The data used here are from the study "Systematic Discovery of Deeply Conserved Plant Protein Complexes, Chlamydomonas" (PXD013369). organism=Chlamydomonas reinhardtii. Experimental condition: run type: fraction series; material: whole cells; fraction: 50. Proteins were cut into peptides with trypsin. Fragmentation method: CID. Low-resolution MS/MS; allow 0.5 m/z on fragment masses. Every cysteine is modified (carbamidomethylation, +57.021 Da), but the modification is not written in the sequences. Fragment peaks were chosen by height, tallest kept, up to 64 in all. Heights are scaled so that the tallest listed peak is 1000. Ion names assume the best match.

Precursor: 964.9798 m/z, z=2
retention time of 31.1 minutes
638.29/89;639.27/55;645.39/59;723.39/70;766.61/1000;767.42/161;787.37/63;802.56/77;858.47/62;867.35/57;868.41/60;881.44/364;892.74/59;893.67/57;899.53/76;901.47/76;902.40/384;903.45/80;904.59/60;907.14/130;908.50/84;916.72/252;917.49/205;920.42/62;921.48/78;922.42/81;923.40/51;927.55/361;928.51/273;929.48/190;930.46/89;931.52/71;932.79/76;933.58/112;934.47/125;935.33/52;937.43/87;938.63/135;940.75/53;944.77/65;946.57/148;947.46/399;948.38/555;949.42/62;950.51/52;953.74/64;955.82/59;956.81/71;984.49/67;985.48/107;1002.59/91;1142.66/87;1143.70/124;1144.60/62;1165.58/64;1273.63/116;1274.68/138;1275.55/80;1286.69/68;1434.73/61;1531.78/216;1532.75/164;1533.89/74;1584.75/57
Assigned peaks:
927.55,y11
1142.66,y13
1273.63,y14
858.47,y20^2
787.37,b10
1002.59,b12
638.29,b9-18
984.49,b12-18
985.48,b12-17
928.51,y11+i
Best hit: AAAAGGTGVMSQPADGAAVAAGK [fairly high, 90%]
Mods: none
Mass error: +1.5 ppm
Explained intensity: 15%
Backbone bonds with an ion: 4 of 22
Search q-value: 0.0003
Protein match: Uncharacterized protein (CHLRE_04g220300v5, A0A2K3DU75)
Location: 564-586
Taxon: Chlamydomonas reinhardtii
Residues the ladder does not order: A4-V9, S11-Q12, P13-K23